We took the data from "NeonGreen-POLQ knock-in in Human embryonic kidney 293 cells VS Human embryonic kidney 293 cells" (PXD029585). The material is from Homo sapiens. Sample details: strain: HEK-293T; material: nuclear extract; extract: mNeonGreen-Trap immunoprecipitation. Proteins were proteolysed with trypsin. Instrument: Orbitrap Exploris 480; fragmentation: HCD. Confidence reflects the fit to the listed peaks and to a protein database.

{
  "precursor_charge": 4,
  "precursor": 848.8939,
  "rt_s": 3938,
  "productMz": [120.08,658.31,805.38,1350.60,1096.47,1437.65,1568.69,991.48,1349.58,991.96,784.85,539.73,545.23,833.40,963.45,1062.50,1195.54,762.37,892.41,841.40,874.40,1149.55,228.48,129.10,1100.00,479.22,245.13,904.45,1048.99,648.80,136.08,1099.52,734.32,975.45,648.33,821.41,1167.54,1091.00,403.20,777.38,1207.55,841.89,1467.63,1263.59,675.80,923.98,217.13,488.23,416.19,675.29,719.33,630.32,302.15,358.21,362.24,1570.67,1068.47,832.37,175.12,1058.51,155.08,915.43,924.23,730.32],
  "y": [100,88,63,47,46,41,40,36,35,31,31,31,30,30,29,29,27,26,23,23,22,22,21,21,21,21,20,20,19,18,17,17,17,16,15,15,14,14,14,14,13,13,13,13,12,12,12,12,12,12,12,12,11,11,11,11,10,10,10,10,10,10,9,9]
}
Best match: RGSDELFSTCVTNGPFIMSSNSASAANGNDSKK
Match probability: 99%
Runners-up: none
Chemical formula: C139H222N42O53S2
Theoretical neutral mass: 3391.5409 Da
Precursor error: +1.7 ppm
Matched intensity: 78%
Bond coverage: 22 of 32
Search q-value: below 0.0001
Organism: Homo sapiens
Precursor neutral mass: 3391.546 Da
Peak identities: 362.24 y3 | 648.33 y6 | 762.37 y7 | 833.40 y8 | 904.45 y9 | 302.15 y9^3 | 991.48 y10 | 1062.50 y11 | 1149.55 y12 | 1263.59 y13 | 1437.65 y15 | 719.33 y15^2 | 1568.69 y16 | 784.85 y16^2 | 841.40 y17^2 | 963.45 y19^2 | 991.96 y20^2 | 1048.99 y21^2 | 1099.52 y22^2 | 416.19 b4 | 545.23 b5 | 658.31 b6 | 805.38 b7 | 403.20 b7^2 | 892.41 b8 | 1096.47 b10 | 1195.54 b11 | 648.80 b12^2 | 1467.63 b14 | 734.32 b14^2 | 129.10 y1-H2O | 630.32 y6-H2O | 1091.00 y22-NH3^2 | 874.40 b8-H2O | 975.45 b9-H2O | 488.23 b9-H2O^2 | 539.73 b10-H2O^2 | 777.38 a7 | 1068.47 a10 | 1167.54 a11 | 155.08 int(GP) | 217.13 int(PF-CO) | 245.13 int(PF) | 358.21 int(PFI) | 120.08 F immonium